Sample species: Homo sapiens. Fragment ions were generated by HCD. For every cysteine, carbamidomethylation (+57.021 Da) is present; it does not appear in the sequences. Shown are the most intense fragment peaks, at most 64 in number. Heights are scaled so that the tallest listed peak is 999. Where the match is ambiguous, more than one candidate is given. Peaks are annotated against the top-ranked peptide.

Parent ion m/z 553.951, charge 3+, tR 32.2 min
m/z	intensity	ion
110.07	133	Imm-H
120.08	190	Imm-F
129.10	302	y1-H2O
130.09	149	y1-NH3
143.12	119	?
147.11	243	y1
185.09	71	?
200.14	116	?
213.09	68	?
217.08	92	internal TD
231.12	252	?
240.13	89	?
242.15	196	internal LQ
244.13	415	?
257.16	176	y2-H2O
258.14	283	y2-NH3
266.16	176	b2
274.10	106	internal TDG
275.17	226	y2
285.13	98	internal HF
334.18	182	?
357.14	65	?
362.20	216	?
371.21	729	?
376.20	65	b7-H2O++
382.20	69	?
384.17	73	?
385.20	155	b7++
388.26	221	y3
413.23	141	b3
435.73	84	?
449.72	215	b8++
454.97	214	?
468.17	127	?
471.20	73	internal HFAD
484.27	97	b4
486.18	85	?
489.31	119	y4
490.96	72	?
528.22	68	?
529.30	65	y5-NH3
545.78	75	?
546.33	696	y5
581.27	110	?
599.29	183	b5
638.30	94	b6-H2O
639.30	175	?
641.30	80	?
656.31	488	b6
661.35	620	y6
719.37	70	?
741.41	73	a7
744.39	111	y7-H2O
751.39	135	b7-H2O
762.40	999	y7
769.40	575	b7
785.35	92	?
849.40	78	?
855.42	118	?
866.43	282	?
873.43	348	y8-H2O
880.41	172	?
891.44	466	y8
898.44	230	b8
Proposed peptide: KHFADGLETDGTLQK
Confidence: confident, 99%
Modified residues: none; Bond coverage: 13 of 14; Organism: Homo sapiens; Order not fixed by the main ion series: K1-H2